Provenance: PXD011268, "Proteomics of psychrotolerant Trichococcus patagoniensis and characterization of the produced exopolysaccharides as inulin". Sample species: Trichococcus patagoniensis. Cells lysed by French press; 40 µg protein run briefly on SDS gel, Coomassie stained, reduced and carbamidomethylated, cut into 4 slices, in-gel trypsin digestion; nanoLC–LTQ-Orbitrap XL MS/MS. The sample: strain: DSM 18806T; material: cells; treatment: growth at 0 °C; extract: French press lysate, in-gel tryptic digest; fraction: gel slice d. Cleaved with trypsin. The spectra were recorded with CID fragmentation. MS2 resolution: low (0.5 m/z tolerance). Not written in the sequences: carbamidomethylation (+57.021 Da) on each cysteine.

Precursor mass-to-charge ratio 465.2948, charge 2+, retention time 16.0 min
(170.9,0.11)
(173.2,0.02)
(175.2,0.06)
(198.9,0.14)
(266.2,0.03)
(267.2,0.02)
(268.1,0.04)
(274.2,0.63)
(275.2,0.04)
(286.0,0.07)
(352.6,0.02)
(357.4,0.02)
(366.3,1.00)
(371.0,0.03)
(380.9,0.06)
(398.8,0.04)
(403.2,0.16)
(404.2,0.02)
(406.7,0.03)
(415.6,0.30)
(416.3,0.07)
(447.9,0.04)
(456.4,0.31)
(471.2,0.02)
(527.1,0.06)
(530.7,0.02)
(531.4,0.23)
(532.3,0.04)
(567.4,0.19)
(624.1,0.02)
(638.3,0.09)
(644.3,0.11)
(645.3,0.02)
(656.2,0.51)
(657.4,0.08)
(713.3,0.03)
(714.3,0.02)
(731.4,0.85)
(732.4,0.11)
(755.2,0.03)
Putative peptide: VVSLKEVR
How sure: high
PTMs: none; Elemental formula: C41H76N12O12; Monoisotopic mass: 928.5706 Da; Bond coverage: 7 of 7; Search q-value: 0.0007; From protein: Translation initiation factor IF-3 (infC, A0A2T5IQY1); Position in protein: 78-85; Protein's organism: Trichococcus patagoniensis; Order not shown by the fragments: none
Fragment annotation:
(170.9,0.11) [a2]
(173.2,0.02) [n/a]
(175.2,0.06) [y1]
(198.9,0.14) [b2]
(266.2,0.03) [y4++]
(267.2,0.02) [n/a]
(268.1,0.04) [b3-H2O]
(274.2,0.63) [y2]
(275.2,0.04) [n/a]
(286.0,0.07) [b3]
(352.6,0.02) [n/a]
(357.4,0.02) [n/a]
(366.3,1.00) [y6++]
(371.0,0.03) [n/a]
(380.9,0.06) [n/a]
(398.8,0.04) [n/a]
(403.2,0.16) [y3]
(404.2,0.02) [y3 13C]
(406.7,0.03) [n/a]
(415.6,0.30) [y7++]
(416.3,0.07) [n/a]
(447.9,0.04) [n/a]
(456.4,0.31) [parent-H2O++]
(471.2,0.02) [n/a]
(527.1,0.06) [b5]
(530.7,0.02) [n/a]
(531.4,0.23) [y4]
(532.3,0.04) [y4 13C]
(567.4,0.19) [n/a]
(624.1,0.02) [n/a]
(638.3,0.09) [b6-H2O]
(644.3,0.11) [y5]
(645.3,0.02) [y5 13C]
(656.2,0.51) [b6]
(657.4,0.08) [n/a]
(713.3,0.03) [y6-H2O]
(714.3,0.02) [n/a]
(731.4,0.85) [y6]
(732.4,0.11) [y6 13C]
(755.2,0.03) [b7]